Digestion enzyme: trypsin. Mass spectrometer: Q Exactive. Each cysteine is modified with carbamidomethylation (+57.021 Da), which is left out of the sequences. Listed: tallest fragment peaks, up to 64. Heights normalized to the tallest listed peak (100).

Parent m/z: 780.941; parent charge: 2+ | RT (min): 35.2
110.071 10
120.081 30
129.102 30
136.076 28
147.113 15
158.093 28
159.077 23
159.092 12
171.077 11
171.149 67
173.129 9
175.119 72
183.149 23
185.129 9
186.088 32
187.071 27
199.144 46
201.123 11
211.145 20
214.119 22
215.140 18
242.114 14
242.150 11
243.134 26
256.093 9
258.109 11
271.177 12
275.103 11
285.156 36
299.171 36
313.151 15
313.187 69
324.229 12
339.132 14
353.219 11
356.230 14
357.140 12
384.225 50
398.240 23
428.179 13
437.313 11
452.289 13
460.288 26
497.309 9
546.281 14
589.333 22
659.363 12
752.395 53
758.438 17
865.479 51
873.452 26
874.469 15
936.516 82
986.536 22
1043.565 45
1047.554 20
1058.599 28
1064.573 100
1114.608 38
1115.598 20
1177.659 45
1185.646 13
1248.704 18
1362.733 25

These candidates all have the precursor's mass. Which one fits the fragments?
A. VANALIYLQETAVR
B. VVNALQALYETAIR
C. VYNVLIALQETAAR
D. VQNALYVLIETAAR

Best fit: B
Matching the b and y ions to the spectrum gives 3 for A, 14 for B, 2 for C and 1 for D.

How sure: 99%
Peaks accounted for:
Imm-Y	136.076
y1-NH3	158.093
a2	171.149
y1	175.119
internal AL	185.129
internal NA	186.088
b2	199.144
internal VN	214.119
internal LQ	242.150
y2-NH3	271.177
internal VNA	285.156
internal NAL	299.171
b3	313.187
a4	356.230
b4	384.225
internal VNAL	398.240
y4	460.288
b5	497.309
y5	589.333
y6	752.395
y7	865.479
y8	936.516
y9-NH3	1047.554
y9	1064.573
y10	1177.659
y11	1248.704
y12	1362.733